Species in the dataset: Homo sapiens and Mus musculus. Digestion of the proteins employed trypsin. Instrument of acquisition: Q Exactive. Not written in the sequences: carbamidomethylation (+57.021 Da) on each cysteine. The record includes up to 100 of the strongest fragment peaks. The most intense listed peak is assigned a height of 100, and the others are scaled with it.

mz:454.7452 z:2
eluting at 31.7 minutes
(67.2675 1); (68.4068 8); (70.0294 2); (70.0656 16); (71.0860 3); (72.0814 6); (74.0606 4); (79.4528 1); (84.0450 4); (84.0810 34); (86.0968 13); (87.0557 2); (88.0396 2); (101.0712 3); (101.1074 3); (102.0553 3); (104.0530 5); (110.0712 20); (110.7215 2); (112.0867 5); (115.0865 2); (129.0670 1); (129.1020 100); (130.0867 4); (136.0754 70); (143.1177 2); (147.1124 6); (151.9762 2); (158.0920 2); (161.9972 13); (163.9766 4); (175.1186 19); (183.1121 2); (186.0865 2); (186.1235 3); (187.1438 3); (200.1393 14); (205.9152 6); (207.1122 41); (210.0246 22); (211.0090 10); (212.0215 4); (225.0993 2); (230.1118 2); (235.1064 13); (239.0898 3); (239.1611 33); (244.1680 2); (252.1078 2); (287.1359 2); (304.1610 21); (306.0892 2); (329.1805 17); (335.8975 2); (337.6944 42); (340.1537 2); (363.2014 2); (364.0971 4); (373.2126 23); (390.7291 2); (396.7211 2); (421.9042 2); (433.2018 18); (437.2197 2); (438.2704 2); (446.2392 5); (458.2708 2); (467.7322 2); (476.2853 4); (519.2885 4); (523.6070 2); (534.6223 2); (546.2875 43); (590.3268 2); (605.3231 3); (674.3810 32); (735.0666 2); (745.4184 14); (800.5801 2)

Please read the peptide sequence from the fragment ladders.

With m/z 454.7452 and charge 2+, the precursor has a neutral mass of 907.476 Da.

y ions read from the C-terminal end; the starting point is water plus a proton (19.018):
y1 175.1186: +156.1008 = R
y2 304.1610: +129.0424 = E
y3 433.2018: +129.0408 = E
y4 546.2875: +113.0857 = L/I
y5 674.3810: +128.0935 = K
y6 745.4184: +71.0374 = A
Remainder from the last y ion to MH+: 163.06 = Y

From the N-terminus, the b series, with one proton (1.007) as its origin:
b2 235.1064: +234.0991 = possibly A + Y, or F + S, or H + P (order not shown)
b3 363.2014: +128.0950 = K
b4 476.2853: +113.0839 = L/I
b5 605.3231: +129.0378 = E
Beyond the last b ion, up to the whole peptide (MH+, less water): 285.15 = possibly E + R, or V + W (order not shown)

Assigned peptide YAKLEER, theoretical mass 907.476 Da. The masses do not tell L from I, so that choice is not read from the ladders.

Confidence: 99%
Identified fragments: 84.05 -> Imm-E-H2O | 84.08 -> Imm-K-NH3 | 86.10 -> Imm-L/I | 101.11 -> Imm-K | 102.06 -> Imm-E | 112.09 -> Imm-R-NH3 | 136.08 -> Imm-Y | 158.09 -> y1-NH3 | 175.12 -> y1 | 200.14 -> internal AK | 207.11 -> a2 | 235.11 -> b2 | 287.14 -> y2-NH3 | 304.16 -> y2 | 329.18 -> y5-NH3^2 | 337.69 -> y5^2 | 363.20 -> b3 | 373.21 -> y6^2 | 433.20 -> y3 | 458.27 -> b4-H2O | 476.29 -> b4 | 546.29 -> y4 | 605.32 -> b5 | 674.38 -> y5 | 745.42 -> y6